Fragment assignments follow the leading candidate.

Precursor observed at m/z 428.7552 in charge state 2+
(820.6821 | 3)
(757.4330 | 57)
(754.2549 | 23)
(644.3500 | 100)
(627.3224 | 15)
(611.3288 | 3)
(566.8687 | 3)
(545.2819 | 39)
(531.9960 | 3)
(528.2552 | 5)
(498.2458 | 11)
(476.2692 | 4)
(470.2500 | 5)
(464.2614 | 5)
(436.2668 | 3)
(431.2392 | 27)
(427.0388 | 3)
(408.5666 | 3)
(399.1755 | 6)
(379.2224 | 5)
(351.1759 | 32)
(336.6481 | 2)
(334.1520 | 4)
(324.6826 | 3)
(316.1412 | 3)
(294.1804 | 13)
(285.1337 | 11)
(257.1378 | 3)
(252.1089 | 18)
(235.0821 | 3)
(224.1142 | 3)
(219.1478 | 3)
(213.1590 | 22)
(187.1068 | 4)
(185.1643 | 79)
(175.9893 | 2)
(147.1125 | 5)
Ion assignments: y1 = 147.11, a2 = 185.16, b2 = 213.16, int(NH-CO) = 224.11, int(NH) = 252.11, int(HF-CO) = 257.14, int(HF) = 285.13, y2 = 294.18, int(VNH) = 351.18, y6^2+ = 379.22, int(NHF) = 399.18, y3 = 431.24, int(LVNH) = 464.26, int(VNHF) = 498.25, y4-NH3 = 528.26, y4 = 545.28, y5-NH3 = 627.32, y5 = 644.35, y6 = 757.43
Candidate: VLVNHFK
Posterior probability: 99%
Runners-up: n/a
PTMs: none; Elemental formula: C41H65N11O9; Theoretical neutral mass: 855.4967 Da; Explained intensity: 85%; Bond coverage: 6 of 6; Source protein: Unconventional myosin-Id (MYO1D, O94832); Protein positions: 948-954; Organism: Homo sapiens; Precursor neutral mass: 855.496 Da; Termini: one end was not made by the enzyme; Order not shown by the fragments: none

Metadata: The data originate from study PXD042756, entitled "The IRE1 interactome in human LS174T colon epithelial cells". Organism(s): Homo sapiens. The sample: strain: LS174T; material: colon epithelial cell line. The peptides come from proteins digested with trypsin. Run on Q Exactive. Fragment m/z values are singly charged equivalents where a charge could be assigned, and as recorded otherwise.